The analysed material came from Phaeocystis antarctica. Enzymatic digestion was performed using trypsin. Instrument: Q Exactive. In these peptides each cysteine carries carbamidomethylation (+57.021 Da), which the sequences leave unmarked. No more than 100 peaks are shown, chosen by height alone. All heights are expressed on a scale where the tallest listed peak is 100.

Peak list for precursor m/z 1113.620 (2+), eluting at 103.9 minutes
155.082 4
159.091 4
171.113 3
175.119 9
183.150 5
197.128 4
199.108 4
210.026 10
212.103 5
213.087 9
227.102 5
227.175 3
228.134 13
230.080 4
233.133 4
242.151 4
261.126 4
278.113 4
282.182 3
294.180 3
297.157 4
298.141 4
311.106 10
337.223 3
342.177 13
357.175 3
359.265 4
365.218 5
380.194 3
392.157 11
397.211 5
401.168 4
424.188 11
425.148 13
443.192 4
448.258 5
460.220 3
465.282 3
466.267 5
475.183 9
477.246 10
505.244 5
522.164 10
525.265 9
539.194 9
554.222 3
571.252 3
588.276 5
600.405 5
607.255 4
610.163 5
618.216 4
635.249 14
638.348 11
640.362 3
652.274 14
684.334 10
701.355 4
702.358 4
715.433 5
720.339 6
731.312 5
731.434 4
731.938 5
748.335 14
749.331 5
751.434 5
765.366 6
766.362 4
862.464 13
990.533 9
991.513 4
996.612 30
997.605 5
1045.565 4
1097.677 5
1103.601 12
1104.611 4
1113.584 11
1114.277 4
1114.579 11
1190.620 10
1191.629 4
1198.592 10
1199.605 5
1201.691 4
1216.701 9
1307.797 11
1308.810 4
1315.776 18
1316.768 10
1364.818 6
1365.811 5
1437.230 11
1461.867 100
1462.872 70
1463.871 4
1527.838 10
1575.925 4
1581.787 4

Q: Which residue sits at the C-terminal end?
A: Lysine (K).

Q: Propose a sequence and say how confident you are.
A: LNNYM[+15.9949]LPGPLTPLADQILVK
Reliability: confident, 99%
Lower-ranked matches: none found

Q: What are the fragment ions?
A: y3 359.265, y5 600.405, y6 715.433, y9 996.612, y12 1307.797, y13 1364.818, y14 1461.867, y14²⁺ 731.434, b2 228.134, b3 342.177, b4 505.244, b5 652.274, b6 765.366, b5-CH4SO 588.276, b5-NH3 635.249, b6-NH3 748.335, a4 477.246, internal-PLA 282.182, internal-DQI 357.175, internal-LPGP 365.218, internal-NNY 392.157, internal-PLAD 397.211, internal-YM[+15.9949]L 424.188, internal-NYM[+15.9949] 425.148, internal-PGPLT 466.267, internal-PLADQ 525.265, internal-NNYM[+15.9949] 539.194, internal-PLADQI 638.348, y14²⁺ iso1 731.938, y12 iso1 1308.810, y13 iso1 1365.811, y14 iso1 1462.872, y14 iso2 1463.871

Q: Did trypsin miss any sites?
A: None were missed.